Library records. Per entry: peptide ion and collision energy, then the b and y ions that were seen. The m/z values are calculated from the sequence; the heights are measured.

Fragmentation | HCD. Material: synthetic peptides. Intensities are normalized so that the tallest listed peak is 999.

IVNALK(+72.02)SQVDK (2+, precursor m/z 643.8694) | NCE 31
[
* 147.113; 166 "y_1"
* 213.160; 690 "b_2"
* 262.140; 181 "y_2"
* 327.203; 335 "b_3"
* 356.224; 43 "b_6^2+"
* 361.208; 129 "y_3"
* 388.711; 25 "y_6^2+"
* 398.240; 293 "b_4"
* 445.253; 81 "y_7^2+"
* 480.772; 18 "y_8^2+"
* 489.267; 115 "y_4"
* 511.324; 23 "b_5"
* 537.793; 34 "y_9^2+"
* 570.817; 5 "b_10^2+"
* 576.299; 574 "y_5"
* 587.327; 21 "y_10^2+"
* 711.440; 30 "b_6"
* 776.415; 742 "y_6"
* 798.472; 2 "b_7"
* 889.499; 467 "y_7"
* 926.531; 5 "b_8"
* 960.536; 285 "y_8"
* 1025.599; 11 "b_9"
* 1074.579; 999 "y_9"
* 1173.647; 110 "y_10"
]

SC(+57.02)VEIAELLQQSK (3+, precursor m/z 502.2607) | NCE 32
[
* 147.113; 718 "y_1"
* 234.145; 589 "y_2"
* 248.070; 527 "b_2"
* 302.177; 374 "y_5^2+"
* 347.138; 444 "b_3"
* 362.203; 454 "y_3"
* 476.181; 999 "b_4"
* 490.262; 799 "y_4"
* 515.301; 39 "y_9^2+"
* 589.265; 283 "b_5"
* 603.346; 981 "y_5"
* 660.302; 447 "b_6"
* 716.430; 630 "y_6"
* 789.345; 301 "b_7"
* 845.473; 292 "y_7"
* 902.429; 107 "b_8"
* 916.510; 153 "y_8"
* 1029.594; 53 "y_9"
]

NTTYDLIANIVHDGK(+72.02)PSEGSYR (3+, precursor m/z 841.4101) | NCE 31
[
* 175.119; 999 "y_1"
* 216.098; 490 "b_2"
* 306.143; 153 "y_5^2+"
* 317.146; 129 "b_3"
* 338.182; 53 "y_2"
* 425.214; 253 "y_3"
* 480.209; 50 "b_4"
* 595.236; 68 "b_5"
* 611.278; 30 "y_5"
* 652.797; 135 "y_11^2+"
* 708.320; 214 "b_6"
* 764.376; 92 "b_14^2+"
* 795.363; 564 "y_7"
* 851.413; 334 "y_15^2+"
* 907.955; 267 "y_16^2+"
* 956.476; 69 "b_17^2+"
* 964.497; 108 "y_17^2+"
* 995.479; 269 "y_8"
* 1022.011; 49 "y_18^2+"
* 1052.501; 321 "y_9"
* 1103.542; 215 "y_19^2+"
* 1154.066; 38 "y_20^2+"
* 1167.528; 134 "y_10"
* 1174.556; 47 "b_21^2+"
* 1304.587; 443 "y_11"
* 1403.655; 52 "y_12"
]

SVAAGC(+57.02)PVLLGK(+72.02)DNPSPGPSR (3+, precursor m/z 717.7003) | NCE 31
[
* 175.119; 405 "y_1"
* 187.108; 390 "b_2"
* 257.143; 219 "y_5^2+"
* 258.145; 487 "b_3"
* 262.151; 52 "y_2"
* 329.182; 151 "b_4"
* 349.185; 178 "y_7^2+"
* 359.204; 115 "y_3"
* 386.203; 43 "b_5"
* 416.225; 50 "y_4"
* 513.278; 999 "y_5"
* 592.289; 49 "y_11^2+"
* 600.310; 249 "y_6"
* 670.848; 31 "b_13^2+"
* 697.363; 568 "y_7"
* 705.373; 16 "y_13^2+"
* 727.869; 311 "b_14^2+"
* 742.355; 68 "b_8"
* 803.433; 40 "y_15^2+"
* 811.406; 175 "y_8"
* 926.433; 141 "y_9"
* 947.478; 41 "y_18^2+"
* 968.523; 12 "b_10"
* 988.991; 51 "b_20^2+"
* 1025.545; 12 "b_11"
* 1032.531; 6 "y_20^2+"
* 1126.549; 65 "y_10"
* 1183.570; 81 "y_11"
* 1296.654; 68 "y_12"
* 1409.738; 52 "y_13"
]

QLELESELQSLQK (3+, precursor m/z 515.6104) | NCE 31
[
* 138.089; 19 "y_2^2+"
* 147.113; 999 "y_1"
* 242.150; 618 "b_2"
* 275.171; 416 "y_2"
* 302.177; 107 "y_5^2+"
* 358.719; 72 "y_6^2+"
* 371.193; 429 "b_3"
* 475.287; 763 "y_4"
* 484.277; 413 "b_4"
* 603.346; 873 "y_5"
* 613.319; 197 "b_5"
* 700.351; 111 "b_6"
* 716.430; 500 "y_6"
* 829.394; 377 "b_7"
* 845.473; 93 "y_7"
* 932.505; 197 "y_8"
* 1061.547; 121 "y_9"
]

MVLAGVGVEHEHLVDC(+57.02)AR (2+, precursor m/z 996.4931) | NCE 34
[
* 175.119; 260 "y_1"
* 231.116; 616 "b_2"
* 246.156; 34 "y_2"
* 344.200; 295 "b_3"
* 406.187; 706 "y_3"
* 415.237; 38 "b_4"
* 472.259; 202 "b_5"
* 521.214; 263 "y_4"
* 568.767; 100 "y_9^2+"
* 571.327; 56 "b_6"
* 620.282; 225 "y_5"
* 628.349; 83 "b_7"
* 633.288; 68 "y_10^2+"
* 682.822; 44 "y_11^2+"
* 711.333; 384 "y_12^2+"
* 733.366; 301 "y_6"
* 760.867; 125 "y_13^2+"
* 789.378; 297 "y_14^2+"
* 824.897; 317 "y_15^2+"
* 870.425; 659 "y_7"
* 881.439; 325 "y_16^2+"
* 930.973; 46 "y_17^2+"
* 993.519; 70 "b_10"
* 999.468; 398 "y_8"
* 1122.561; 132 "b_11"
* 1136.527; 584 "y_9"
* 1259.620; 93 "b_12"
* 1265.569; 489 "y_10"
* 1364.638; 214 "y_11"
* 1372.704; 64 "b_13"
* 1421.659; 999 "y_12"
* 1520.727; 172 "y_13"
* 1577.749; 416 "y_14"
* 1586.800; 135 "b_15"
* 1648.786; 290 "y_15"
* 1761.870; 91 "y_16"
]

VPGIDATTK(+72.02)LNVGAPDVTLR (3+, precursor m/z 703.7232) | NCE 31
[
* 175.119; 118 "y_1"
* 197.128; 59 "b_2"
* 254.150; 24 "b_3"
* 288.203; 29 "y_2"
* 350.703; 260 "y_6^2+"
* 367.234; 30 "b_4"
* 386.222; 13 "y_7^2+"
* 389.251; 41 "y_3"
* 464.267; 18 "y_9^2+"
* 478.258; 65 "b_9^2+"
* 482.261; 41 "b_5"
* 488.319; 229 "y_4"
* 534.800; 37 "b_10^2+"
* 553.298; 35 "b_6"
* 591.822; 118 "b_11^2+"
* 603.346; 80 "y_5"
* 641.356; 128 "b_12^2+"
* 654.346; 46 "b_7"
* 669.867; 19 "b_13^2+"
* 700.399; 697 "y_6"
* 755.393; 103 "b_8"
* 771.436; 111 "y_7"
* 811.425; 15 "b_16^2+"
* 828.457; 999 "y_8"
* 911.483; 3 "b_18^2+"
* 927.526; 162 "y_9"
* 955.509; 260 "b_9"
* 1041.569; 162 "y_10"
* 1068.594; 97 "b_10"
* 1154.653; 40 "y_11"
* 1182.636; 60 "b_11"
* 1281.705; 2 "b_12"
* 1338.726; 2 "b_13"
]

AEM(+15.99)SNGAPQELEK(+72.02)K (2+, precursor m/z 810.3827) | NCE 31
[
* 147.113; 188 "y_1"
* 201.087; 240 "b_2"
* 347.229; 339 "y_2"
* 348.122; 129 "b_3"
* 435.154; 19 "b_4"
* 472.258; 35 "y_7^2+"
* 476.271; 85 "y_3"
* 507.777; 21 "y_8^2+"
* 549.197; 12 "b_5"
* 589.356; 132 "y_4"
* 606.219; 40 "b_6"
* 677.256; 25 "b_7"
* 710.343; 34 "y_12^2+"
* 718.398; 104 "y_5"
* 737.330; 25 "b_13^2+"
* 774.309; 4 "b_8"
* 846.457; 57 "y_6"
* 902.367; 3 "b_9"
* 943.509; 999 "y_7"
* 1014.547; 100 "y_8"
* 1031.410; 12 "b_10"
* 1071.568; 295 "y_9"
* 1144.494; 6 "b_11"
* 1185.611; 48 "y_10"
* 1272.643; 105 "y_11"
* 1419.678; 6 "y_12"
]

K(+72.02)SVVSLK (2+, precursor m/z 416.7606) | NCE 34
[
* 147.113; 572 "y_1"
* 260.197; 273 "y_2"
* 288.155; 204 "b_2"
* 347.229; 670 "y_3"
* 387.224; 246 "b_3"
* 446.297; 328 "y_4"
* 486.292; 65 "b_4"
* 545.366; 283 "y_5"
* 632.398; 999 "y_6"
]

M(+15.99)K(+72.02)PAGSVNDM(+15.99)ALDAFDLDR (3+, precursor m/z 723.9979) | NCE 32
[
* 175.119; 692 "y_1"
* 223.109; 46 "b_3^2+"
* 287.139; 157 "b_5^2+"
* 290.146; 102 "y_2"
* 330.655; 25 "b_6^2+"
* 333.166; 143 "y_5^2+"
* 348.159; 509 "b_2"
* 380.189; 51 "b_7^2+"
* 403.230; 631 "y_3"
* 437.210; 9 "b_8^2+"
* 445.212; 188 "b_3"
* 494.724; 382 "b_9^2+"
* 516.249; 107 "b_4"
* 518.257; 211 "y_4"
* 518.259; 211 "y_9^2+"
* 568.242; 327 "b_10^2+"
* 573.270; 132 "b_5"
* 649.290; 40 "y_11^2+"
* 660.302; 443 "b_6"
* 665.325; 311 "y_5"
* 736.362; 452 "y_6"
* 753.334; 7 "b_14^2+"
* 759.371; 169 "b_7"
* 799.362; 60 "y_14^2+"
* 851.389; 999 "y_7"
* 863.391; 64 "y_16^2+"
* 873.413; 62 "b_8"
* 964.473; 588 "y_8"
* 988.440; 186 "b_9"
* 1035.510; 555 "y_9"
* 1182.546; 35 "y_10"
* 1206.513; 70 "b_11"
]

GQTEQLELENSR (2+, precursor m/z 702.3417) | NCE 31
[
* 175.119; 508 "y_1"
* 186.087; 952 "b_2"
* 262.151; 134 "y_2"
* 287.135; 215 "b_3"
* 374.185; 999 "y_6^2+"
* 376.194; 307 "y_3"
* 416.178; 124 "b_4"
* 494.757; 66 "y_8^2+"
* 505.237; 539 "y_4"
* 544.236; 30 "b_5"
* 559.278; 15 "y_9^2+"
* 618.321; 579 "y_5"
* 657.320; 105 "b_6"
* 747.363; 669 "y_6"
* 860.447; 804 "y_7"
* 988.506; 584 "y_8"
* 1117.548; 236 "y_9"
* 1218.596; 340 "y_10"
* 1229.564; 10 "b_11"
]